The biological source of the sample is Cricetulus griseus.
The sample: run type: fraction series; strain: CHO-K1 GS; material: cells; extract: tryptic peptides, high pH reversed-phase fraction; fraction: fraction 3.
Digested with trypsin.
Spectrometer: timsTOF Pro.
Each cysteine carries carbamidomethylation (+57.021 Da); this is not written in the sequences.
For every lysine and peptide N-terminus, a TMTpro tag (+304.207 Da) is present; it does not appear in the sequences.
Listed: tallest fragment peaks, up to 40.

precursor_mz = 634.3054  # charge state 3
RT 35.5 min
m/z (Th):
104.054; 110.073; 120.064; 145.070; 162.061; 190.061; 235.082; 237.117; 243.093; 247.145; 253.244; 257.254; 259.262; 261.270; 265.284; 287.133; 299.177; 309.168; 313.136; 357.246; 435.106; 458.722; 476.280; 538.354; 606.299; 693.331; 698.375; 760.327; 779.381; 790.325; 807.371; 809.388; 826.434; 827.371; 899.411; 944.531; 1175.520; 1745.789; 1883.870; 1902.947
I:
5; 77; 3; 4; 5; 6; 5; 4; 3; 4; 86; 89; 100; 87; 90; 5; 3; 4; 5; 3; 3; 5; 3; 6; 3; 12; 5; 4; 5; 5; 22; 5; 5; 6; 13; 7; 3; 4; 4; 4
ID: NGGCNHMQCSK (confidence 99%)
Formula: C63[13C]14H127N21[15N]4O24S3
Calculated monoisotopic mass: 1899.8999 Da
Share of listed intensity explained: 20%
Backbone bonds with an ion: 6 of 10
Peak labels: 538.35 -> y2+ | 698.38 -> y3+ | 826.43 -> y4+ | 476.28 -> b2+ | 693.33 -> b4+ | 807.37 -> b5+ | 779.38 -> a5+ | 104.05 -> imm. M | 110.07 -> imm. H